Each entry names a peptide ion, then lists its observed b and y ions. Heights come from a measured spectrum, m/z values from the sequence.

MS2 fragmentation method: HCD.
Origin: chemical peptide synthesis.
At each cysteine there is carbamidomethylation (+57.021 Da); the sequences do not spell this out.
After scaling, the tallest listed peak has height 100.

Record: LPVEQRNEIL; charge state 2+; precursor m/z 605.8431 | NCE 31
132.102 10 y1
211.144 33 b2
245.186 9 y2
310.213 5 b3
439.255 5 b4
483.754 100 b8(2+)
540.296 16 b9(2+)
549.301 89 y9(2+)
644.373 11 y5
772.431 32 y6
901.474 93 y7
966.500 48 b8
1000.542 92 y8
1079.584 6 b9
1097.595 50 y9

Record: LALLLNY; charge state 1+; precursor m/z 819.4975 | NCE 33
182.081 2 y1
185.128 26 b2
296.124 15 y2
298.213 100 b3
409.208 5 y3
411.297 45 b4
522.292 2 y4
524.381 5 b5
635.376 1 y5
638.424 2 b6

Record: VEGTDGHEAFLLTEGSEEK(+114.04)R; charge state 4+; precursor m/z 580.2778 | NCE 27
175.119 8 y1
209.132 1 y2(2+)
229.118 42 b2
286.140 2 b3
338.175 2 y4(2+)
381.691 8 y5(2+)
410.201 18 y6(2+)
413.172 2 b8(2+)
417.257 14 y2
448.691 2 b9(2+)
474.723 9 y7(2+)
502.214 2 b5
522.225 6 b10(2+)
525.247 22 y8(2+)
546.299 24 y3
578.767 10 b11(2+)
581.789 7 y9(2+)
635.309 3 b12(2+)
638.331 2 y10(2+)
675.342 27 y4
678.324 5 y17(3+)
685.833 4 b13(2+)
697.331 25 y18(3+)
711.865 2 y11(2+)
740.345 13 y19(3+)
747.383 2 y12(2+)
762.374 32 y5
778.865 2 b15(2+)
811.905 2 y13(2+)
819.396 100 y6
880.434 1 y14(2+)
896.374 4 b9
948.438 47 y7
1043.443 15 b10
1049.486 40 y8
1156.527 13 b11
1162.570 6 y9
1269.611 3 b12